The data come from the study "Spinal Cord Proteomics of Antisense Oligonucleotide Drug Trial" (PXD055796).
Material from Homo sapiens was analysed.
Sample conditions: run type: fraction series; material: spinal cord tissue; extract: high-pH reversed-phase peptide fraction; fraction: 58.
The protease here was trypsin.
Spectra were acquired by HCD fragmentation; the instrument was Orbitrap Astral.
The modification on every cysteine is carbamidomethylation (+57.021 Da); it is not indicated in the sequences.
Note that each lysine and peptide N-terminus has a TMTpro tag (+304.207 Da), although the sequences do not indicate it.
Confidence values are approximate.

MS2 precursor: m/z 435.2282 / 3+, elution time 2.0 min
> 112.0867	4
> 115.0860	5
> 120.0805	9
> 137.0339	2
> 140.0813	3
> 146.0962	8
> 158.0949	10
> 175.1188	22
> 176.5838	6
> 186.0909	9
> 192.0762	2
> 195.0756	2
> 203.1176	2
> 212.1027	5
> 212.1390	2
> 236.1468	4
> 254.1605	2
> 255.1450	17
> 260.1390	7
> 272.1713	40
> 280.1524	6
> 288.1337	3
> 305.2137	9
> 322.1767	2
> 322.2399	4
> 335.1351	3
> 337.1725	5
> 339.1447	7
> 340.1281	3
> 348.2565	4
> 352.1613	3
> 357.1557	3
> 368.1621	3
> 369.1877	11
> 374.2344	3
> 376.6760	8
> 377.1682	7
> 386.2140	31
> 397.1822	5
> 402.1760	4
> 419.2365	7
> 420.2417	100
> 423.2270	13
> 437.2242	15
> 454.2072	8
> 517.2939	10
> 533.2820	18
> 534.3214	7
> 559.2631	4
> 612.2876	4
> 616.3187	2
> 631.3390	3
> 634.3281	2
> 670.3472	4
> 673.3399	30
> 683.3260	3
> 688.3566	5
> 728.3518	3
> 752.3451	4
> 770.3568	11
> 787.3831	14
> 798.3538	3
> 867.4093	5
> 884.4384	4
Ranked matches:
1) DPNGT[-18.0106]FNPR [90%]
Modifications: dehydration on T5
Monoisotopic mass: 1302.6641 Da
Intensity explained: 67%
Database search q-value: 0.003
Protein's organism: Homo sapiens
Fragment matches: 112.09 imm R-NH3, 120.08 imm F, 158.09 y1-NH3, 175.12 y1, 212.10 internal-PN, 254.16 y2-H2O, 255.15 y2-NH3, 272.17 y2, 288.13 internal-GT[-18.0106]F, 305.21 cleaved tag, 337.17 y6^2, 352.16 internal-PNGT[-18.0106], 369.19 y3-NH3, 386.21 y3, 402.18 internal-NGT[-18.0106]F, 420.24 b1, 517.29 b2, 533.28 y4, 616.32 y5, 631.34 b3, 670.35 b4-H2O, 673.34 y6, 688.36 b4, 770.36 y7-NH3, 787.38 y7, 867.41 y8-NH3, 884.44 y8